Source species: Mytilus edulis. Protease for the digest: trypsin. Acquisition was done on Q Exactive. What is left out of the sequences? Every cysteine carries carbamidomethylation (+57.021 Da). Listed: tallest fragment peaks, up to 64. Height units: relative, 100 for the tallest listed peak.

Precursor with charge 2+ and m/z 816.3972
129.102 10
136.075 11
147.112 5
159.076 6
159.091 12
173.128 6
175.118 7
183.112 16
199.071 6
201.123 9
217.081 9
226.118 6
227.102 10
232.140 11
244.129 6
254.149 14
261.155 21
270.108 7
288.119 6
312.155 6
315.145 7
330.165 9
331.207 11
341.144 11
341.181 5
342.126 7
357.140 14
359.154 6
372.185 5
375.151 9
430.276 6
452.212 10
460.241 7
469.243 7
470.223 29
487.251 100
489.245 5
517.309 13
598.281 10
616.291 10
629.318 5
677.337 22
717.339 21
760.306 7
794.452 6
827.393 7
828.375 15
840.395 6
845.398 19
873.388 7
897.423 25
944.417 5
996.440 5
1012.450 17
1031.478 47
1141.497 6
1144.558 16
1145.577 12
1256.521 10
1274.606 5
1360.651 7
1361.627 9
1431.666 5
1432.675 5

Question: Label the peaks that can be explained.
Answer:
129.102: y1-H2O
147.112: y1
159.076: int. SA
159.091: immonium W
173.128: a2
183.112: b2-H2O
199.071: int. SE-H2O
201.123: b2
217.081: int. SE
227.102: int. EP
244.129: y2-NH3
254.149: b3-H2O
261.155: y2
270.108: int. ASE-H2O
288.119: int. ASE
312.155: int. SEI-H2O
315.145: int. WQ
330.165: int. SEI
341.144: int. PEN
341.181: b4-H2O
359.154: int. QTE
372.185: y3-H2O
375.151: int. SASE
469.243: y4-H2O
470.223: b5-H2O
487.251: y4
598.281: y5-H2O
616.291: y5
717.339: y6
827.393: y7-H2O
828.375: y7-NH3
845.398: y7
1031.478: y8
1144.558: y9
1431.666: y12
1432.675: y12 iso1

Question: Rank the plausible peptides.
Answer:
  LSASEIWQTEPENK: secure

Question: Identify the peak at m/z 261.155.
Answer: The peak at m/z 261.155 comes from y2, that is, the last 2 residues (NK), charge 1+.

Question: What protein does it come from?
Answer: Amine oxidase (MEDL_63363, A0A8S3VA73), residues 866 to 879.

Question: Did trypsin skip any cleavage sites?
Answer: It has none.